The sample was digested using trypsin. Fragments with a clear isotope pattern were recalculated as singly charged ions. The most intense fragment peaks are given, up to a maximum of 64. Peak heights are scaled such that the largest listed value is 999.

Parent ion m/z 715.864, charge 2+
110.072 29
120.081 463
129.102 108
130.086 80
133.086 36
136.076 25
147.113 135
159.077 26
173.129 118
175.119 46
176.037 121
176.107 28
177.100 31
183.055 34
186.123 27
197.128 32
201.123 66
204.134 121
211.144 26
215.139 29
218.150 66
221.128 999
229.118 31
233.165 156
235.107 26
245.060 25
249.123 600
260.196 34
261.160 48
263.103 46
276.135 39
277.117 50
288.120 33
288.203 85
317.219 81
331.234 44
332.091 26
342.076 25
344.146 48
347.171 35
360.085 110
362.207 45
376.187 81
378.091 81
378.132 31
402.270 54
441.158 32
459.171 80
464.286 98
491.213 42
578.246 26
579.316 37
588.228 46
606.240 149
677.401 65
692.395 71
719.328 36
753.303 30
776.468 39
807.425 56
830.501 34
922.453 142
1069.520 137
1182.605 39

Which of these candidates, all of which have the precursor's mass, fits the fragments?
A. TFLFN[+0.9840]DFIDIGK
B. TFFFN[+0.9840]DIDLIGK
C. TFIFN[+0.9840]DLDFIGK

Selected: C, TFIFN[+0.9840]DLDFIGK. Matched b and y ions: 10 for A, 5 for B and 12 for C.

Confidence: very high
Annotation: 221.128 -> a2, 249.123 -> b2, 120.081 -> F immonium, 233.165 -> int FI-CO, 922.453 -> y8, 1069.520 -> y9, 147.113 -> y1, 204.134 -> y2, 129.102 -> y1-H2O, 464.286 -> y4, 376.187 -> int IFN[+0.9840], 317.219 -> y3, 130.086 -> y1-NH3, 459.171 -> int N[+0.9840]DLD, 692.395 -> y6, 201.123 -> int DL-CO, 807.425 -> y7, 344.146 -> int N[+0.9840]DL, 261.160 -> int FI, 263.103 -> int FN[+0.9840], 362.207 -> b3, 491.213 -> int IFN[+0.9840]D, 1182.605 -> y10, 579.316 -> y5, 378.132 -> int FN[+0.9840]D, 229.118 -> int DL, 186.123 -> y2-H2O, 235.107 -> int FN[+0.9840]-CO